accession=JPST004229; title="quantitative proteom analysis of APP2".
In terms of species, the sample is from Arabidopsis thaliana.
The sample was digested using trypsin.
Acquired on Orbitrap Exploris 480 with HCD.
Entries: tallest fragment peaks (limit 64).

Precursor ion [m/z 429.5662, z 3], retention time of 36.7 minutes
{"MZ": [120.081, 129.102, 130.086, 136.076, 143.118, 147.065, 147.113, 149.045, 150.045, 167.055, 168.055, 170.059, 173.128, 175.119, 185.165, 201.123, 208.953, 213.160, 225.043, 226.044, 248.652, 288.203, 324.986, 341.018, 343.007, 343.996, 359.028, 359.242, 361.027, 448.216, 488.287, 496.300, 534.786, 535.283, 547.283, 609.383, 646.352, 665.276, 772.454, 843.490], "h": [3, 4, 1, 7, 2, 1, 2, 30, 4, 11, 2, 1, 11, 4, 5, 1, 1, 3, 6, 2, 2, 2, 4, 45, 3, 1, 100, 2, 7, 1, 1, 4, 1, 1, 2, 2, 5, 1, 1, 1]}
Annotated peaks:
175.119,y1 +R
288.203,y2 +I
359.242,y3 +A
496.300,y4 +H
248.652,y4^2+
609.383,y5 +I
772.454,y6 +Y
843.490,y7 +A
201.123,b2 +SI
534.786,y9-H2O^2+
535.283,y9-NH3^2+
173.128,a2
136.076,imm. Y
Peptide candidates:
1. SIQDAYIHAIR, fairly confident
Calculated mass: 1285.6779 Da | Precursor mass error: -0.9 ppm | Matched intensity: 14% | Neutral mass: 1285.677 Da